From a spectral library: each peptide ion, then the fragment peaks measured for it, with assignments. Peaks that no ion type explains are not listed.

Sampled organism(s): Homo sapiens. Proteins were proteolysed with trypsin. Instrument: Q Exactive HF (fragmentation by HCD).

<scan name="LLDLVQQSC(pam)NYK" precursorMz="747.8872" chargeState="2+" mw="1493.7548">
<masses>129.102 130.086 136.076 147.113 185.165 199.181 201.123 213.160 227.175 229.118 310.177 328.187 342.203 424.220 427.292 441.272 455.289 598.265 685.298 795.341 796.332 813.356 923.405 924.389 941.415 1040.484 1153.571 1268.598</masses>
<heights>32 13 15 23 13 53 13 13 28 21 9 16 100 10 17 17 17 17 40 8 15 32 16 49 63 48 15 37</heights>
<ann>"y1-H2O" "y1-NH3" "Y immonium" "y1" "int LV-CO" "a2" "int LD-CO" "int LV" "b2" "int LD" "y2" "int DLV" "b3" "y3" "a4" "int LDLV" "b4" "y4" "y5" "y6-H2O" "y6-NH3" "y6" "y7-H2O" "y7-NH3" "y7" "y8" "y9" "y10"</ann>
</scan>
How sure: probable

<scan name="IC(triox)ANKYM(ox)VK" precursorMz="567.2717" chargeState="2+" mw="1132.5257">
<masses>84.081 86.097 87.056 129.102 130.087 136.076 147.113 246.182 342.693 367.715 391.201 393.217 399.713 403.233 426.718 435.232 492.286 502.214 510.729 556.281 684.378 798.417 956.458 1020.447</masses>
<heights>35 100 6 55 17 15 31 10 5 5 14 16 46 9 11 45 8 7 13 34 13 9 6 11</heights>
<ann>"K-NH3 immonium" "L/I immonium" "N immonium" "y1-H2O" "y1-NH3" "Y immonium" "y1" "y2" "y5++" "y6-CH4SO++" "y6-NH3++" "y3" "y6++" "y7-CH4SO++" "y7-NH3++" "y7++" "y4-CH4SO" "y8-NH3++" "y8++" "y4" "y5" "y6" "y8-CH4SO" "y8"</ann>
</scan>
How sure: probable